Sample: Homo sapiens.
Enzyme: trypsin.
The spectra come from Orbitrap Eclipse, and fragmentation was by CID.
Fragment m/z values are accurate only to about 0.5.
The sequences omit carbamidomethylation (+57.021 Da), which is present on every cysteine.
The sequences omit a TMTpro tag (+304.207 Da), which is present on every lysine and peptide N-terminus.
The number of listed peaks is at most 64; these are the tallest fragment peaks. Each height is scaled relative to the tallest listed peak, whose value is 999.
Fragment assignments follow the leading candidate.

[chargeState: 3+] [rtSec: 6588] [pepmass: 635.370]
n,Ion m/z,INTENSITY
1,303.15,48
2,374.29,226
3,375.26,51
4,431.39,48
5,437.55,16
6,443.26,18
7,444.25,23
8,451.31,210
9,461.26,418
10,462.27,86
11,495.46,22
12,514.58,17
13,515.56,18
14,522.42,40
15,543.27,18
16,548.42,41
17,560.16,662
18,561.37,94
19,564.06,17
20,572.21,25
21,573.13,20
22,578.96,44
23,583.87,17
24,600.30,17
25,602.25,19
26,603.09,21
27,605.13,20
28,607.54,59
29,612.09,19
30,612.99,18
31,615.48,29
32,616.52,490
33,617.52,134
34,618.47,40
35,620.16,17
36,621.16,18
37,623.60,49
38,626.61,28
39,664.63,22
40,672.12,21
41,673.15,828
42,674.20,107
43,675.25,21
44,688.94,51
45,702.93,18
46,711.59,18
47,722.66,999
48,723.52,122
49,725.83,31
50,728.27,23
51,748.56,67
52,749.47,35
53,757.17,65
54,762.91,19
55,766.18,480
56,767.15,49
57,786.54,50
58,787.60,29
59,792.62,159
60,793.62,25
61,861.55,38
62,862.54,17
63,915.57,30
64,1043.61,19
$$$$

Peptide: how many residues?
Number of residues: 14.

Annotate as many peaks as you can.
{"y2": 303.15, "y3": 374.29, "y4": 461.26, "y7": 786.54, "y8": 915.57, "y9^2": 522.42, "y10^2": 578.96, "b4": 748.56, "b5": 861.55, "b8^2": 616.52, "b9^2": 673.15, "b10^2": 722.66, "b11^2": 766.18, "y4-17": 444.25, "b12-18^2": 792.62, "y5 or b7^2": 560.16, "y3 M+1": 375.26, "y4 M+1": 462.27, "b4 M+1": 749.47, "y7 M+1": 787.60, "b5 M+1": 862.54}

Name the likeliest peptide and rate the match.
LQAMLQELLVSAQR (confidence 0.99)